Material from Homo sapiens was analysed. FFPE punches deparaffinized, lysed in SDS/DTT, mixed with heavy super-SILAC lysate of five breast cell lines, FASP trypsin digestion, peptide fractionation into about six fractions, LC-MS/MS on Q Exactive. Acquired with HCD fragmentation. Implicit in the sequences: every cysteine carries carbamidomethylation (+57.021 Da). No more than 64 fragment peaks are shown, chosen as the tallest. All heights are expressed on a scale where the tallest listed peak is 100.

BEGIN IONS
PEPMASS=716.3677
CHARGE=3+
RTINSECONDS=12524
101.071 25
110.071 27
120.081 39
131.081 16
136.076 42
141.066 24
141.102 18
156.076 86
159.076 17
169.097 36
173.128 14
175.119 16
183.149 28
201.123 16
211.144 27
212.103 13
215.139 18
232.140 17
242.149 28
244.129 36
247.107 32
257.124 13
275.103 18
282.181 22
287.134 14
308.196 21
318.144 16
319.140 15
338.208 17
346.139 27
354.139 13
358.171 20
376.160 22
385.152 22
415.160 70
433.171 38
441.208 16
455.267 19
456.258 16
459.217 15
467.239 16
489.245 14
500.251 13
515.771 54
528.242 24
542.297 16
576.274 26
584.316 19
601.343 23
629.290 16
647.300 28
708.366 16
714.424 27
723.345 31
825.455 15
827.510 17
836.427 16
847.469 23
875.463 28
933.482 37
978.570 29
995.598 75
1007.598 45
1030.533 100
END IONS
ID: [Gln->pyro-Glu]-QYASLTGTQALPPLFSLGYH [0.99]
Mods: cyclisation to pyroglutamate on the N-terminus | Formula: C101H147N23O29 | Theoretical neutral mass: 2146.0735 Da | Protein: Neutral alpha-glucosidase AB (GANAB, Q14697) | Protein's organism: Homo sapiens | Residues the ladder does not order: Q1-Y2, L5-T6, G7-L11
Matched peaks: 101.071 (Q immonium) | 110.071 (H immonium) | 120.081 (F immonium) | 131.081 (internal AS-CO) | 136.076 (Y immonium) | 141.066 (internal AS-H2O) | 156.076 (y1) | 159.076 (internal AS) | 173.128 (internal SL-CO) | 183.149 (internal LP-CO) | 201.123 (internal SL) | 211.144 (internal LP) | 215.139 (internal LT) | 247.107 (a2) | 275.103 (b2) | 282.181 (internal ALP) | 287.134 (internal GTQ) | 308.196 (internal LPP) | 318.144 (a3) | 319.140 (y2) | 346.139 (b3) | 358.171 (internal GTQA) | 376.160 (y3) | 415.160 (b4-H2O) | 433.171 (b4) | 455.267 (internal PPLF) | 467.239 (y8^2+) | 489.245 (y4) | 515.771 (y9^2+) | 528.242 (b5-H2O) | 542.297 (internal PPLFS) | 576.274 (y5) | 629.290 (b6-H2O) | 647.300 (b6) | 723.345 (y6) | 836.427 (y7) | 933.482 (y8) | 1030.533 (y9)